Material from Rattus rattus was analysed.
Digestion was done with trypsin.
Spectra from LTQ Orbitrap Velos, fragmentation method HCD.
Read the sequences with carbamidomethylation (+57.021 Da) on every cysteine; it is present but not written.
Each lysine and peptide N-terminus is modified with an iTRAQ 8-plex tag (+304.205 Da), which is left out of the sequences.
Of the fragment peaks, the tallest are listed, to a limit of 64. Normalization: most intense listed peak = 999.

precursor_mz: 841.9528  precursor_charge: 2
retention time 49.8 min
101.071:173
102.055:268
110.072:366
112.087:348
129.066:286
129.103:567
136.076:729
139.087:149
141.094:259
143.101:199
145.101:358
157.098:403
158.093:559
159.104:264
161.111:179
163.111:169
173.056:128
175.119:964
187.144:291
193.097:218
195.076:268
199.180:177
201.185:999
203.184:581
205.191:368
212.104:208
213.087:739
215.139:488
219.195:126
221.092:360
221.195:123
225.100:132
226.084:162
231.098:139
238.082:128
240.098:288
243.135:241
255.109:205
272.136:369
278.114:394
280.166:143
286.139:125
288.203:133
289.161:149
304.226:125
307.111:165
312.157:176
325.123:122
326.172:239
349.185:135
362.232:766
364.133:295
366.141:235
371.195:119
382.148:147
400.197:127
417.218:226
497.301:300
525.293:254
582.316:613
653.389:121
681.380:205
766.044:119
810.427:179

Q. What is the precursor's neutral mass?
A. 1681.891 Da, calculated as (m/z − 1.00728) × 2.

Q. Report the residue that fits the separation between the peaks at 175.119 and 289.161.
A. The difference is 114.042, which corresponds to asparagine (N), residue mass 114.043.

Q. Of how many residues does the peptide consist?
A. It has 12 residues.

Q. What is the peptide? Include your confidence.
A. GYGVETLLEQNR (prob. 99%)

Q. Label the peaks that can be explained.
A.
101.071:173 Q immonium
102.055:268 E immonium
110.072:366 ?
112.087:348 R-NH3 immonium
129.066:286 ?
129.103:567 ?
136.076:729 Y immonium
139.087:149 ?
141.094:259 ?
143.101:199 ?
145.101:358 ?
157.098:403 ?
158.093:559 y1-NH3
159.104:264 ?
161.111:179 ?
163.111:169 ?
173.056:128 ?
175.119:964 y1
187.144:291 ?
193.097:218 ?
195.076:268 ?
199.180:177 ?
201.185:999 ?
203.184:581 ?
205.191:368 ?
212.104:208 ?
213.087:739 ?
215.139:488 ?
219.195:126 ?
221.092:360 ?
221.195:123 ?
225.100:132 ?
226.084:162 ?
231.098:139 ?
238.082:128 ?
240.098:288 ?
243.135:241 ?
255.109:205 ?
272.136:369 y2-NH3
278.114:394 ?
280.166:143 ?
286.139:125 internal GVE
288.203:133 ?
289.161:149 y2
304.226:125 ?
307.111:165 ?
312.157:176 ?
325.123:122 ?
326.172:239 ?
349.185:135 ?
362.232:766 b1
364.133:295 ?
366.141:235 ?
371.195:119 internal LEQ
382.148:147 ?
400.197:127 y3-NH3
417.218:226 y3
497.301:300 a2
525.293:254 b2
582.316:613 b3
653.389:121 a4
681.380:205 b4
766.044:119 ?
810.427:179 b5

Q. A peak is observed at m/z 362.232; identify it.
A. m/z 362.232 is labelled b1, which refers to the first residue (G), charge 1+.

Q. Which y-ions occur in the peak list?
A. y1, y2 and y3.